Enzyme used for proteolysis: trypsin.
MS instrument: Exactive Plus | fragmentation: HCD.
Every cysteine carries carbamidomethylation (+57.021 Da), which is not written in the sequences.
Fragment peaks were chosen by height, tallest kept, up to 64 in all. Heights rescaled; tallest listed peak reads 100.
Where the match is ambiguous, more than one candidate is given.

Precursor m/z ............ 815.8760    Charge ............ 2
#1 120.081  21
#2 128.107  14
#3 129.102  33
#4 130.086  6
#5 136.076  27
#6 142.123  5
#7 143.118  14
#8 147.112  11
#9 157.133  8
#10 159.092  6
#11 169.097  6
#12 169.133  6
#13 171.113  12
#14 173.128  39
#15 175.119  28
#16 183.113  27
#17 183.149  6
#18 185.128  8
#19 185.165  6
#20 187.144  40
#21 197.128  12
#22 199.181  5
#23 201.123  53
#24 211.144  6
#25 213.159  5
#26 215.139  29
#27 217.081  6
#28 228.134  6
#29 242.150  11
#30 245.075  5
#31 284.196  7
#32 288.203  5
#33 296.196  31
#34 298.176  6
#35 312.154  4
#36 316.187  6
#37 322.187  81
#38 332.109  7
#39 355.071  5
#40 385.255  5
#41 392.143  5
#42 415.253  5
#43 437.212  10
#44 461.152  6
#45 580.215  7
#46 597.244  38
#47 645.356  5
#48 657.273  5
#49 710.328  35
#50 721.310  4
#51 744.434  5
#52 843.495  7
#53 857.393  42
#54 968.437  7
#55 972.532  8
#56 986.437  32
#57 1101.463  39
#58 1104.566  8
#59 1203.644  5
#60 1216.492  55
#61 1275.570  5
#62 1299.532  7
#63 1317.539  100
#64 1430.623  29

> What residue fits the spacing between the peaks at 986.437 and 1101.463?
Subtraction gives 115.026, which matches the residue mass of aspartate (D) (115.027).

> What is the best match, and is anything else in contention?
VTITDDEFICDFR
Est. probability: 99%
Competing matches: nothing close

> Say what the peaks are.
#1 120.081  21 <imm. F>
#2 128.107  14 <?>
#3 129.102  33 <?>
#4 130.086  6 <?>
#5 136.076  27 <?>
#6 142.123  5 <?>
#7 143.118  14 <?>
#8 147.112  11 <?>
#9 157.133  8 <?>
#10 159.092  6 <?>
#11 169.097  6 <?>
#12 169.133  6 <?>
#13 171.113  12 <?>
#14 173.128  39 <a2>
#15 175.119  28 <y1>
#16 183.113  27 <b2-H2O>
#17 183.149  6 <?>
#18 185.128  8 <?>
#19 185.165  6 <?>
#20 187.144  40 <internal-TI-CO>
#21 197.128  12 <internal-TI-H2O>
#22 199.181  5 <?>
#23 201.123  53 <b2>
#24 211.144  6 <?>
#25 213.159  5 <?>
#26 215.139  29 <internal-TI>
#27 217.081  6 <internal-TD>
#28 228.134  6 <?>
#29 242.150  11 <?>
#30 245.075  5 <internal-DE>
#31 284.196  7 <?>
#32 288.203  5 <?>
#33 296.196  31 <b3-H2O>
#34 298.176  6 <internal-TIT-H2O>
#35 312.154  4 <?>
#36 316.187  6 <internal-TIT>
#37 322.187  81 <y2>
#38 332.109  7 <internal-TDD>
#39 355.071  5 <?>
#40 385.255  5 <?>
#41 392.143  5 <internal-DEF>
#42 415.253  5 <b4>
#43 437.212  10 <y3>
#44 461.152  6 <internal-TDDE>
#45 580.215  7 <y4-NH3>
#46 597.244  38 <y4>
#47 645.356  5 <?>
#48 657.273  5 <?>
#49 710.328  35 <y5>
#50 721.310  4 <?>
#51 744.434  5 <?>
#52 843.495  7 <?>
#53 857.393  42 <y6>
#54 968.437  7 <?>
#55 972.532  8 <?>
#56 986.437  32 <y7>
#57 1101.463  39 <y8>
#58 1104.566  8 <?>
#59 1203.644  5 <?>
#60 1216.492  55 <y9>
#61 1275.570  5 <?>
#62 1299.532  7 <y10-H2O>
#63 1317.539  100 <y10>
#64 1430.623  29 <y11>

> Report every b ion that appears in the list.
b2 and b4.

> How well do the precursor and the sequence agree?
Against the calculated m/z of 815.8745, the error is +1.8 ppm.